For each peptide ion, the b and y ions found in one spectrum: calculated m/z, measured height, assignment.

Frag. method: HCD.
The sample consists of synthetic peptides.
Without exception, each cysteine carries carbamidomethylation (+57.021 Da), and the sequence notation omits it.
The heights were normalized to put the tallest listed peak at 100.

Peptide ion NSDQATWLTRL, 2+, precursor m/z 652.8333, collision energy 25
<pre>
132.102 1 y1
202.082 56 b2
288.203 29 y2
317.109 20 b3
344.711 1 y5++
389.251 54 y3
395.235 1 y6++
445.168 25 b4
494.782 4 y8++
502.335 63 y4
516.205 31 b5
552.296 3 y9++
587.286 21 b10++
617.253 13 b6
688.414 75 y5
789.462 100 y6
803.332 7 b7
860.499 75 y7
916.416 5 b8
988.557 37 y8
1017.464 2 b9
1103.584 44 y9
1173.565 1 b10
1190.616 4 y10
</pre>

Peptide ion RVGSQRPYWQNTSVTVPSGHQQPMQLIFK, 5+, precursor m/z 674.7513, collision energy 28
<pre>
147.113 15 y1
294.181 21 y2
407.265 6 y3
472.757 15 b8++
491.916 10 b12+++
504.266 7 y13+++
565.796 20 b9++
629.826 34 b10++
686.847 31 b11++
707.369 9 y12++
737.371 15 b12++
747.388 16 y20+++
755.895 100 y13++
780.887 33 b13++
805.430 15 y14++
830.421 17 b14++
855.953 26 y15++
864.434 14 b23+++
880.945 13 b15++
905.488 12 y16++
949.004 6 y17++
1269.677 6 y10
</pre>

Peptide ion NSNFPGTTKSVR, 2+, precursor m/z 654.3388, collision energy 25
<pre>
175.119 2 y1
202.082 22 b2
274.187 1 y2
316.125 16 b3
361.219 3 y3
423.246 10 y8++
463.194 26 b4
489.314 1 y4
496.780 9 y9++
553.801 13 y10++
590.362 3 y5
597.317 12 y11++
691.410 1 y6
748.431 5 y7
845.484 100 y8
992.552 14 y9
1106.595 3 y10
1133.559 1 b11
</pre>

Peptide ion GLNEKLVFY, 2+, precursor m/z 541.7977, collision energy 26
<pre>
171.113 16 b2
182.081 97 y1
285.156 5 b3
329.150 85 y2
377.727 5 b7++
414.198 4 b4
428.218 4 y3
451.261 4 b8++
456.745 5 y7++
541.302 18 y4
542.293 14 b5
655.377 16 b6
669.397 14 y5
754.446 100 b7
798.440 12 y6
901.514 82 b8
912.483 44 y7
</pre>

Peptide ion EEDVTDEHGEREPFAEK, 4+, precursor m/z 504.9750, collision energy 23
<pre>
147.113 2 y1
259.092 1 b2
400.532 1 y10+++
438.732 1 y7++
443.546 5 y11+++
481.888 14 y12+++
494.261 1 y4
515.571 100 y13+++
531.764 2 y9++
548.594 14 y14+++
586.936 36 y15+++
600.294 2 y10++
629.950 2 y16+++
664.815 3 y11++
722.329 3 y12++
772.852 9 y13++
</pre>

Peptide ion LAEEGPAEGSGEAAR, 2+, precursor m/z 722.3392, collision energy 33
<pre>
175.119 17 y1
185.128 51 b2
314.171 23 b3
317.193 13 y3
472.725 34 y10++
501.236 15 y11++
503.257 8 y5
565.757 7 y12++
590.289 17 y6
630.279 5 y13++
647.311 90 y7
776.353 48 y8
847.390 21 y9
944.443 89 y10
1001.465 100 y11
1130.507 28 y12
1259.550 15 y13
</pre>

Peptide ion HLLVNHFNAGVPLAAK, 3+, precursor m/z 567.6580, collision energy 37
<pre>
147.113 56 y1
218.150 40 y2
251.150 90 b2
289.187 37 y3
357.706 39 b6++
364.234 17 b3
402.271 5 y4
431.240 13 b7++
463.303 17 b4
488.262 27 b8++
499.324 100 y5
523.780 17 b9++
552.291 87 b10++
562.814 7 y11++
577.346 69 b5
598.392 4 y6
601.825 32 b11++
655.414 10 y7
714.405 16 b6
725.912 2 y14++
726.451 11 y8
782.454 2 y15++
840.494 17 y9
861.473 3 b7
987.562 7 y10
1103.574 7 b10
1202.643 10 b11
</pre>

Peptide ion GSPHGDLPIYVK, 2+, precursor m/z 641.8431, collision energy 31
<pre>
145.061 3 b2
147.113 42 y1
242.114 2 b3
246.181 32 y2
379.172 17 b4
381.182 14 b8++
409.245 24 y3
436.194 5 b5
437.725 7 b9++
519.256 10 b10++
521.290 56 y9++
522.329 2 y4
551.221 7 b6
569.816 100 y10++
613.332 4 y11++
619.381 16 y5
664.305 22 b7
732.465 13 y6
761.358 4 b8
847.492 9 y7
874.442 32 b9
904.514 51 y8
1037.505 21 b10
1041.573 21 y9
1136.573 9 b11
1138.625 2 y10
</pre>

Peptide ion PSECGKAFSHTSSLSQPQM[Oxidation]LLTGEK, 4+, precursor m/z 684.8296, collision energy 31
<pre>
147.113 16 y1
185.092 9 b2
314.135 7 b3
333.177 16 y3
401.513 2 b11+++
434.225 29 y4
459.535 7 b13+++
474.165 4 b4
516.773 100 y9++
526.240 15 b15+++
547.309 21 y5
551.243 5 b10++
568.926 4 b16+++
601.277 3 b17+++
601.767 5 b11++
645.283 8 b12++
659.282 5 b6
660.393 19 y6
688.799 19 b13++
745.341 20 b14++
788.857 23 b15++
807.428 29 y7
852.886 26 b16++
935.487 5 y8
1032.539 35 y9
1101.478 3 b10
</pre>

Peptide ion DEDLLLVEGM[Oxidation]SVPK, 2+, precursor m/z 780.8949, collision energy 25
<pre>
147.113 5 y1
244.166 100 y2
245.077 10 b2
343.234 9 y3
360.104 62 b3
430.266 6 y4
473.188 64 b4
488.263 1 y9++
544.805 1 y10++
577.301 4 y5
586.272 57 b5
634.323 39 y6
699.356 48 b6
763.365 68 y7
798.424 28 b7
862.434 86 y8
927.467 11 b8
975.518 86 y9
984.488 3 b9
1088.602 29 y10
1131.524 6 b10
1201.686 2 y11
1218.556 2 b11
1316.713 2 y12
</pre>

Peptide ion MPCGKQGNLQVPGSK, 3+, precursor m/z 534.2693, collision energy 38
<pre>
147.113 8 y1
194.613 2 y4++
229.101 2 b2
234.145 11 y2
291.166 11 y3
388.219 100 y4
389.131 3 b3
446.153 1 b4
487.287 15 y5
493.731 1 b9++
574.248 1 b5
578.328 1 y11++
606.838 2 y12++
615.346 6 y6
686.854 5 y13++
702.306 1 b6
728.430 4 y7
735.380 3 y14++
759.328 1 b7
842.473 1 y8
873.371 1 b8
899.495 5 y9
986.455 1 b9
1027.553 2 y10
1114.513 1 b10
1212.670 1 y12
</pre>

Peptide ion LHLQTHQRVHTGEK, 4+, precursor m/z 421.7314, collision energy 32
<pre>
147.113 36 y1
251.150 100 b2
333.177 22 y3
364.234 16 b3
434.225 25 y4
477.759 20 y8++
478.592 30 y12+++
524.278 73 y13+++
546.289 18 y9++
596.813 49 y10++
660.842 32 y11++
717.384 23 y12++
</pre>

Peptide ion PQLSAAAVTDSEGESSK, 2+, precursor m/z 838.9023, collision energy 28
<pre>
147.113 2 y1
226.119 100 b2
234.145 3 y2
321.177 10 y3
339.203 53 b3
426.235 19 b4
450.219 3 y4
497.272 14 b5
507.241 13 y5
568.309 20 b6
636.284 4 y6
639.346 17 b7
723.316 19 y7
738.414 14 b8
790.376 3 y16++
939.390 54 y9
954.489 4 b10
1038.459 41 y10
1109.496 47 y11
1170.564 2 b12
1180.533 42 y12
1251.570 26 y13
1338.602 54 y14
1356.628 2 b14
1451.686 51 y15
</pre>